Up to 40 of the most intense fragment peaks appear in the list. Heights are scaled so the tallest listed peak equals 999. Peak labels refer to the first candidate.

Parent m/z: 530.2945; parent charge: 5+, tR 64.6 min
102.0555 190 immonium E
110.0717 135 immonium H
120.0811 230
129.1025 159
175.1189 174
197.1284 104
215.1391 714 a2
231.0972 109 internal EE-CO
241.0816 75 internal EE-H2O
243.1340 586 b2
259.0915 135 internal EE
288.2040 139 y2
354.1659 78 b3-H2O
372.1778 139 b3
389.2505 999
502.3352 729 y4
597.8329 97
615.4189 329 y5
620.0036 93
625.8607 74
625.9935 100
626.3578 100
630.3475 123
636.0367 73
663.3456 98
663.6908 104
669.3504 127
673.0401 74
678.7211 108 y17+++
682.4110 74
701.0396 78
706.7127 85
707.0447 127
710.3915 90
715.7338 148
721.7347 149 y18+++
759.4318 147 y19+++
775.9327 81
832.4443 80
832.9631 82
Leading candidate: IEELEEKLN[+0.9840]DALHQKQLLTLRL
Posterior probability: 0.25
Next best: IEELEEKLNDALHQKQLLTLRL at M+1 (0.25); IEELEEKLNDALHQKQ[+0.9840]LLTLRL (0.20); IEELEEKLNDALHQ[+0.9840]KQLLTLRL (0.15)
Precursor neutral mass: 2646.436 Da

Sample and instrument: Organism(s): Homo sapiens. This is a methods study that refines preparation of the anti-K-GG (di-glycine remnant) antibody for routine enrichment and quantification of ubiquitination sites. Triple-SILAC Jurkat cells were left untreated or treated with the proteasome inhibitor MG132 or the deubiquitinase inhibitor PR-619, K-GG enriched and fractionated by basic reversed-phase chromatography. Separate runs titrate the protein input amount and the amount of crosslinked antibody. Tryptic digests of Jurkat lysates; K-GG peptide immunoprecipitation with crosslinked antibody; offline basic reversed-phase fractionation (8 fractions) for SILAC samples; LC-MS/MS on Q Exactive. Conditions of this sample: strain: Jurkat; extract: K-GG peptide immunoprecipitation; method: SILAC triple labelling (light/medium/heavy), basic reversed-phase fractionation; fraction: basic reversed-phase fraction 3. The peptide ions were fragmented by HCD.